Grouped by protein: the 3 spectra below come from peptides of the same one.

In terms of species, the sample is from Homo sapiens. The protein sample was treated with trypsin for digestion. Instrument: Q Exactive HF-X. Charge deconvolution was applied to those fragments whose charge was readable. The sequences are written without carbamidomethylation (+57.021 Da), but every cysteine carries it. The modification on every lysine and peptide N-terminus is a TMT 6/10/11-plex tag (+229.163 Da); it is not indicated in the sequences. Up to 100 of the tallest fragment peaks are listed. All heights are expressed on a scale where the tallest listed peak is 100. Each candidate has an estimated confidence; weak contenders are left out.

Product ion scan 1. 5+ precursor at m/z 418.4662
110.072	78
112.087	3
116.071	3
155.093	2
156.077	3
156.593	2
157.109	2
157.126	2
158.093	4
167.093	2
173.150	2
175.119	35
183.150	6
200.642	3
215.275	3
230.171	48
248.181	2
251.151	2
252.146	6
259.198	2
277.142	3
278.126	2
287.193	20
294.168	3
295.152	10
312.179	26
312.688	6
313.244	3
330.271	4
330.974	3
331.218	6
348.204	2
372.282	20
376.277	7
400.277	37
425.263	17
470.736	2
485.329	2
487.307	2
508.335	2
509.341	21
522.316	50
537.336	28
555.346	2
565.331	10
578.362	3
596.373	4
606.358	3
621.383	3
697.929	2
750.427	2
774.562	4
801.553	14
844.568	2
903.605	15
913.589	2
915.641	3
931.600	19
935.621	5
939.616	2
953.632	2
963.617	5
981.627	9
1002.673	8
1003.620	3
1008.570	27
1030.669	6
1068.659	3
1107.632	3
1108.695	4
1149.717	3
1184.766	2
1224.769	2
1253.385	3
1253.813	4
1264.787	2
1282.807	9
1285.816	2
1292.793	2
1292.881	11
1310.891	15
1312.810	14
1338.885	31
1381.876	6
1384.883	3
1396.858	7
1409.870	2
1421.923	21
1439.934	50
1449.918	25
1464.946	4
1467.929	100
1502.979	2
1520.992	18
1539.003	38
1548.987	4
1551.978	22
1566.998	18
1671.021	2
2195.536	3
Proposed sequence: GLHSKKEVPIHR [very strong]
Peaks accounted for: 1467.929 b7 | 110.072 H immonium | 1439.934 a7 | 522.316 y4 | 230.171 whole tag | 1539.003 a8 | 400.277 b2 | 175.119 y1 | 1338.885 b6 | 537.336 b3 | 312.179 y2 | 1449.918 b7-H2O | 1551.978 y9 | 509.341 a3 | 372.282 a2 | 287.193 b1 | 931.600 SKKE internal | 1566.998 b8 | 425.263 y3 | 1310.891 a6 | 295.152 y2-NH3 | 981.627 b5 | 312.688 b4++ | 963.617 b5-H2O | 1548.987 b8-H2O | 1464.946 y8 | 158.093 y1-NH3 | 294.168 y2-H2O | 112.087 R-NH3 immonium | 621.383 y5 | 606.358 b4-H2O | 251.151 LH internal | 259.198 a1 | 157.109 y1-H2O | 487.307 KE internal | 348.204 PIH internal | 844.568 KKE internal | 1671.021 y10-H2O | 156.593 y2++ | 939.616 HSKK internal | 953.632 a5 | 750.427 y6

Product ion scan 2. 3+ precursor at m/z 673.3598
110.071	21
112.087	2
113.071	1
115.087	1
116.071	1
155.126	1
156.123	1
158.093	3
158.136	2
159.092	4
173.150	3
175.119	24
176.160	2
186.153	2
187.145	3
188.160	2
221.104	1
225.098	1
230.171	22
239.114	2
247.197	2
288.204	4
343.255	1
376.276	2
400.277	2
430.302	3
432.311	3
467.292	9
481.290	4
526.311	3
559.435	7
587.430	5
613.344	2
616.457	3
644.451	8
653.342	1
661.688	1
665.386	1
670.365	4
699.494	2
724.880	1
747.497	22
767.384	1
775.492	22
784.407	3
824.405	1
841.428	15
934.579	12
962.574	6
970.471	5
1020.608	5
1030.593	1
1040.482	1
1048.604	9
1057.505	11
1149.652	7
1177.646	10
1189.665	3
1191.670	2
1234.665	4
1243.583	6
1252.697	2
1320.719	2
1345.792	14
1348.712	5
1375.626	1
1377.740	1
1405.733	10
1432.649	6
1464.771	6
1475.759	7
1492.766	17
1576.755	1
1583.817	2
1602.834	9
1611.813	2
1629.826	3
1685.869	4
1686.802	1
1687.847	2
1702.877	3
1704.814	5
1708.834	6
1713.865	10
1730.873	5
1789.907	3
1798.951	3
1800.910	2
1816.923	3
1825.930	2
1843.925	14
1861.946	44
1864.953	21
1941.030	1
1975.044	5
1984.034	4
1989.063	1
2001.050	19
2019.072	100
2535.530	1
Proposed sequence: KGMWSEGNGSHTIR [very strong]
Peaks accounted for: 175.119 y1 | 230.171 whole tag | 747.497 a3 | 775.492 b3 | 110.071 H immonium | 1492.766 b10 | 841.428 y8 | 1057.505 y10 | 1177.646 b6 | 1405.733 b9 | 1048.604 b5 | 644.451 b2 | 559.435 a1 | 1149.652 a6 | 1464.771 a10 | 1243.583 y11 | 970.471 y9 | 1348.712 b8 | 1020.608 a5 | 587.430 b1 | 1730.873 b12 | 288.204 y2 | 1234.665 b7 | 670.365 y6 | 481.290 b4++ | 159.092 W immonium | 526.311 y4 | 1702.877 a12 | 784.407 y7 | 616.457 a2 | 158.093 y1-NH3 | 1629.826 b11 | 112.087 R-NH3 immonium | 239.114 HT internal | 1320.719 a8 | 1611.813 b11-H2O | 613.344 y5 | 1040.482 y10-NH3 | 767.384 y7-NH3 | 1377.740 a9 | 221.104 HT-H2O internal | 653.342 y6-NH3 | 1030.593 b5-H2O | 824.405 y8-NH3 | 225.098 SH internal

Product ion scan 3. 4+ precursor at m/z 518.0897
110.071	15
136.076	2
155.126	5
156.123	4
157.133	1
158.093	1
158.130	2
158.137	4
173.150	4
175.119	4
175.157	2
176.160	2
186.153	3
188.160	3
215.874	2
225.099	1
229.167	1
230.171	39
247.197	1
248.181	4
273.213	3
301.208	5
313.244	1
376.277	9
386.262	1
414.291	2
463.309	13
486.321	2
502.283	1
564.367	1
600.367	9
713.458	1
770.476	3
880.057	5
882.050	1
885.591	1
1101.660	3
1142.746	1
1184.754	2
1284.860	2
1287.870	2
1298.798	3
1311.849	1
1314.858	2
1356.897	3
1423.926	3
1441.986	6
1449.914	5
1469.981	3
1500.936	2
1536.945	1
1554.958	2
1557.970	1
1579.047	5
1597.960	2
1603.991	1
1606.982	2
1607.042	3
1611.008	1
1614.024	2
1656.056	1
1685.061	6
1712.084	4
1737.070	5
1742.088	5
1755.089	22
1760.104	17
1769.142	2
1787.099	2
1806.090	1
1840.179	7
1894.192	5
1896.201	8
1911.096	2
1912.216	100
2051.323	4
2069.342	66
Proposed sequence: AIKNGKGLHSK [very strong]
Peaks accounted for: 2069.342 p | 230.171 whole tag | 110.071 H immonium | 463.309 y2 | 600.367 y3 | 376.277 y1 | 1441.986 a8 | 301.208 b1 | 1579.047 a9 | 770.476 y5 | 273.213 a1 | 1469.981 b8 | 1356.897 b7 | 1298.798 y8 | 1607.042 b9 | 1769.142 y10 | 414.291 b2 | 1184.754 y7 | 564.367 y6++ | 885.591 b4 | 713.458 y4 | 1656.056 y9

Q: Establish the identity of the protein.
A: Staphylococcal nuclease domain-containing protein 1 (SND1, Q7KZF4).

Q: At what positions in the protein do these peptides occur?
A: KGMWSEGNGSHTIR (161-174), AIKNGKGLHSK (486-496), GLHSKKEVPIHR (492-503).

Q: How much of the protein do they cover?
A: 4% of the protein: 32 of 910 residues.